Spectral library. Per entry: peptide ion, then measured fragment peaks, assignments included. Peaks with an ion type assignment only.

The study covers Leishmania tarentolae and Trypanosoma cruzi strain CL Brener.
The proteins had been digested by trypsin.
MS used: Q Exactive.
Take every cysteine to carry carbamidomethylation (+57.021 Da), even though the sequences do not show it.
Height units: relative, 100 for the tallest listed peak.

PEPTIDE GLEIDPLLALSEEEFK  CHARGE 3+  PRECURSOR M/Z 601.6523
1. [143.119,100] (a2)
2. [171.114,35] (b2)
3. [294.184,24] (y2)
4. [552.273,28] (y4)
5. [681.305,24] (y5)
6. [738.404,39] (b7)
7. [768.343,99] (y6)
8. [881.434,37] (y7)
9. [952.468,33] (y8)
Conf.: 99%

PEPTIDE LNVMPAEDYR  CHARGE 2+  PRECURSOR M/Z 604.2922
1. [86.097,41] (immonium L/I)
2. [136.076,9] (immonium Y)
3. [175.120,6] (y1)
4. [228.136,83] (b2)
5. [327.205,46] (b3)
6. [338.185,35] (y2)
7. [375.676,20] (y6^2)
8. [750.345,100] (y6)
9. [881.388,39] (y7)
10. [980.451,22] (y8)
Conf.: 99%

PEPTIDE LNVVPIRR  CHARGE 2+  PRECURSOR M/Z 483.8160
1. [70.066,7] (immonium P)
2. [72.081,9] (immonium V)
3. [86.097,42] (immonium L/I)
4. [112.087,7] (immonium R-NH3)
5. [157.108,1] (y1-H2O)
6. [175.119,46] (y1)
7. [186.124,2] (int NV-CO)
8. [200.140,6] (a2)
9. [211.108,8] (b2-NH3)
10. [214.119,7] (int NV)
11. [228.134,100] (b2)
12. [262.670,2] (y4-NH3^2)
13. [271.182,25] (y4^2)
14. [299.208,2] (a3)
15. [313.188,4] (int NVV)
16. [320.717,14] (y5^2)
17. [327.203,53] (b3)
18. [367.246,9] (int PIR)
19. [370.249,10] (y6^2)
20. [418.762,3] (y7-NH3^2)
21. [427.273,26] (y7^2)
22. [475.306,6] (prec-NH3^2)
23. [523.346,2] (y4-H2O)
24. [524.331,30] (y4-NH3)
25. [541.357,56] (y4)
26. [623.398,10] (y5-NH3)
27. [640.423,11] (y5)
28. [722.466,5] (y6-NH3)
29. [739.493,5] (y6)
30. [792.508,6] (b7)
31. [836.511,3] (y7-NH3)
Conf.: 98%

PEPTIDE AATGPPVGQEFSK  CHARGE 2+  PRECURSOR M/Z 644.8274
1. [115.087,15] (a2)
2. [127.087,19] (int GP-CO)
3. [143.082,21] (b2)
4. [155.082,6] (int GP)
5. [234.145,6] (y2)
6. [283.141,20] (b4-H2O)
7. [446.232,14] (y8^2)
8. [494.759,100] (y9^2)
9. [695.336,20] (y6)
10. [891.460,77] (y8)
11. [988.515,55] (y9)
12. [1045.529,19] (y10)
Conf.: 99%

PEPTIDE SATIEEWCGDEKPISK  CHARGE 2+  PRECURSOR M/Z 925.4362
1. [129.104,13] (y1-H2O)
2. [159.078,14] (b2)
3. [234.146,47] (y2)
4. [242.115,22] (b3-H2O)
5. [260.125,50] (b3)
6. [355.198,40] (b4-H2O)
7. [444.282,100] (y4)
8. [701.422,16] (y6)
9. [739.342,14] (y12^2)
10. [873.470,24] (y8)
11. [1033.507,75] (y9)
12. [1219.588,60] (y10)
13. [1348.630,63] (y11)
14. [1459.653,17] (y12-H2O)
15. [1477.666,71] (y12)
16. [1590.734,16] (y13)
Conf.: 99%